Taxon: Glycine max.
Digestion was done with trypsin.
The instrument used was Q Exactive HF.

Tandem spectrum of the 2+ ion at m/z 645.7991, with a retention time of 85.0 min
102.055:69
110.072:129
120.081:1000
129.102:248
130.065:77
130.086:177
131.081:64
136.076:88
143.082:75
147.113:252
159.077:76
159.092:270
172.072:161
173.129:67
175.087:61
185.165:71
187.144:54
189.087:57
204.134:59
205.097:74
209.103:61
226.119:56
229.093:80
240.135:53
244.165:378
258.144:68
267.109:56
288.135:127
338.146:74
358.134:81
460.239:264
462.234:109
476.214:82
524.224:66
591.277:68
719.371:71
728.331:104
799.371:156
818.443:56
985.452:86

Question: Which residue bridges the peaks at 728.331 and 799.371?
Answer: The observed gap, 71.040, agrees with the residue mass of alanine (A), 71.037.

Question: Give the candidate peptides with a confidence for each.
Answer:
1) GTFWAHEWEK, 0.99

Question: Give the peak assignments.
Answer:
- Imm-E, 102.055
- Imm-H, 110.072
- Imm-F, 120.081
- y1-H2O, 129.102
- y1-NH3, 130.086
- a2, 131.081
- y1, 147.113
- b2, 159.077
- Imm-W, 159.092
- int. AH, 209.103
- y2-H2O, 258.144
- int. HE, 267.109
- b3-H2O, 288.135
- int. AHE, 338.146
- y3, 462.234
- int. WAHE, 524.224
- y4, 591.277
- y5, 728.331
- y6, 799.371
- y7, 985.452